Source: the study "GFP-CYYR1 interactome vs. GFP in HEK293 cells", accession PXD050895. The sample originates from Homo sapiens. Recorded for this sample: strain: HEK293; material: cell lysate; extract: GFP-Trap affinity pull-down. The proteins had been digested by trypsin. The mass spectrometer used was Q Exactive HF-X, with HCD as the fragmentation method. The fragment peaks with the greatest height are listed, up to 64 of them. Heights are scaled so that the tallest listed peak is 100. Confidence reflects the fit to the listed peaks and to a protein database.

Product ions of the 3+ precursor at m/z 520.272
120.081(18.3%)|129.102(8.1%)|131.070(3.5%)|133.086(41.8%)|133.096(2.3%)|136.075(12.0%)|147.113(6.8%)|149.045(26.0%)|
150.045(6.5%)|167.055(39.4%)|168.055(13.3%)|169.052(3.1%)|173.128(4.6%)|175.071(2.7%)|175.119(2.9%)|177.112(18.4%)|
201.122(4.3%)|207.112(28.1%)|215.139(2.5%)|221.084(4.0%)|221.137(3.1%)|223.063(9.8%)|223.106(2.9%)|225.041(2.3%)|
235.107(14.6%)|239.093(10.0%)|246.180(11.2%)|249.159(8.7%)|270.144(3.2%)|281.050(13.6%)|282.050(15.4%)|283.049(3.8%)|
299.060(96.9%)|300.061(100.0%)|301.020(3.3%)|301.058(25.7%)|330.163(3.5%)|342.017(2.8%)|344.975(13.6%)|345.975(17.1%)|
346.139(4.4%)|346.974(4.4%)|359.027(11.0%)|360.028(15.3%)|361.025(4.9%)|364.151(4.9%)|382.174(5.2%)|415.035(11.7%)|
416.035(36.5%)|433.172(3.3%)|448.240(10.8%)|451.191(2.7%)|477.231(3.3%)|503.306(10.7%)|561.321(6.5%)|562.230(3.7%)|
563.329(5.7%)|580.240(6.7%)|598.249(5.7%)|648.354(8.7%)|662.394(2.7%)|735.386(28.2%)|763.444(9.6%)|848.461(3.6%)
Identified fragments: 735.386 -> y7 | 207.112 -> a2 | 120.081 -> imm F | 235.107 -> b2 | 246.180 -> y2 | 448.240 -> y4 | 648.354 -> y6 | 129.102 -> y1-H2O | 147.113 -> y1 | 580.240 -> b5-H2O | 561.321 -> y5 | 598.249 -> b5 | 382.174 -> b3 | 848.461 -> y8 | 451.191 -> b4-H2O
Leading candidate: SFFSEIISSISDVK
Probability correct: 99%
Other possibilities: none
Calculated mass: 1557.7926 Da | Matched intensity: 20% | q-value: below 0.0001 | Observed mass: 1557.794 Da | Stretches of unproven order: S1-F2, S4-E5, S11-D12